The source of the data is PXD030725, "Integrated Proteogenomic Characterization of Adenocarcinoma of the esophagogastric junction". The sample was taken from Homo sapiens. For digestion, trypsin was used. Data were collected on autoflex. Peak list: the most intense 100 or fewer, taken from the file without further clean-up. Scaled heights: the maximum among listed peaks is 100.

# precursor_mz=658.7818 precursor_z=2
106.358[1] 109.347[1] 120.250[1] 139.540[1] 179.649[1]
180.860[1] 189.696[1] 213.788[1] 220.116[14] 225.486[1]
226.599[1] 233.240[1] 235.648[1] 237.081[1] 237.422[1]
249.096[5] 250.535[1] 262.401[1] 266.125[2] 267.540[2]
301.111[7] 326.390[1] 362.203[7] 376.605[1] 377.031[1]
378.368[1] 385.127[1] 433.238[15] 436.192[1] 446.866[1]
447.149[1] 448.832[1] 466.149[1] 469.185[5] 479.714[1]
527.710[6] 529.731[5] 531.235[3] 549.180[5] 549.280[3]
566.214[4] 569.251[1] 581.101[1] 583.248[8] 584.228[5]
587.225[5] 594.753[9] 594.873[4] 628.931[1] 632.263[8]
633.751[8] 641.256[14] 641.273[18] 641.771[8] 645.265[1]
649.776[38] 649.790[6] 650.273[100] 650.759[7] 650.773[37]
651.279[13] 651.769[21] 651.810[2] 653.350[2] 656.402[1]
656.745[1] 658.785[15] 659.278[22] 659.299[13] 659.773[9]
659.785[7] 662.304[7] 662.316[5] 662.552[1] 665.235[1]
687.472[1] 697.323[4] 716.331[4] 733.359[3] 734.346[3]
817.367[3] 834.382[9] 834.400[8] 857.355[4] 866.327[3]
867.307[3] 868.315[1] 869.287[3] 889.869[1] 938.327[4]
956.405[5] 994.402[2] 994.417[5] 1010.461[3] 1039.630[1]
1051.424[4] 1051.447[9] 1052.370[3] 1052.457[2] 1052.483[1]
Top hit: QHGC(+57.02)TANDANTK, 99%
Formula: C50H81N19O21S | Mass error: -6.4 ppm | Intensity explained: 54% | Cleavages seen: 8 of 11 | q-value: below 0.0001 | Protein: ADP-ribosylation factor GTPase-activating protein 2 (ARFGAP2, Q8N6H7) | Protein positions: 94-105
Labelled peaks: b2-NH3+ = 249.096, b2+ = 266.125, y3+ = 362.203, y4+ = 433.238, b4-NH3+ = 466.149, b9-H2O++ = 469.185, y5-NH3+ = 531.235, b5-H2O+ = 566.214, b5+ = 584.228, y11++ = 594.753, precursor-H2O++ = 649.776, precursor-NH3++ = 650.273, precursor-NH3++ iso1 = 650.773, precursor-NH3++ iso2 = 651.279, precursor++ = 658.785, y6+ = 662.316, y7-NH3+ = 716.331, y7+ = 733.359, y8-NH3+ = 817.367, y8+ = 834.400, b8-H2O+ = 866.327, b8-NH3+ = 867.307, b8-NH3+ iso1 = 868.315, b9-NH3+ = 938.327, y9+ = 994.417, y10+ = 1051.447, b10-NH3+ = 1052.370, y10+ iso1 = 1052.457